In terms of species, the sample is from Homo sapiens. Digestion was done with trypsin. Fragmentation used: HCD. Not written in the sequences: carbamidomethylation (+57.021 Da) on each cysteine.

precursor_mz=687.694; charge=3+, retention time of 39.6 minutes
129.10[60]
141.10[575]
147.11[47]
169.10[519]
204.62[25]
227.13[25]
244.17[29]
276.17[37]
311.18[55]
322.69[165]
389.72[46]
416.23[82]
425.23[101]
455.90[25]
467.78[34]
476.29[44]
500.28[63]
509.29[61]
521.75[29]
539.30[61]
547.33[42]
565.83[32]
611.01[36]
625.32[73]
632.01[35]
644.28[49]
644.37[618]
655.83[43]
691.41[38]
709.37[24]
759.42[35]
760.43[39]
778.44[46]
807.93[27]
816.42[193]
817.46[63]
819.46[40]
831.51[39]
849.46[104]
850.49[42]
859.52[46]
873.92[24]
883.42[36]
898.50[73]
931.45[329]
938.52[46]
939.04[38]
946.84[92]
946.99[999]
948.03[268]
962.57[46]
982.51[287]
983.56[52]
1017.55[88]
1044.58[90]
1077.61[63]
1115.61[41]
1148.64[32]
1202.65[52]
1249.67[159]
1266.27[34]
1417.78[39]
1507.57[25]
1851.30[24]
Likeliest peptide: PAPGRPPSVSALDGDPASLTR
Estimated confidence: 90%
Other possibilities: none
Formula: C88H145N27O30
Calculated mass: 2060.0651 Da
Share of listed intensity explained: 58%
Protein match: Alpha-1,3-mannosyl-glycoprotein 2-beta-N-acetylglucosaminyltransferase (MGAT1, P26572)
Residues: 32-52
Precursor neutral mass: 2060.060 Da
What each peak is: 276.17 (y2+), 644.37 (y6+), 322.69 (y6++), 816.42 (y8+), 931.45 (y9+), 946.99 (y19++), 982.51 (y20++), 169.10 (b2+), 1017.55 (b11+), 565.83 (b12++), 141.10 (a2+), 311.18 (int(PGR))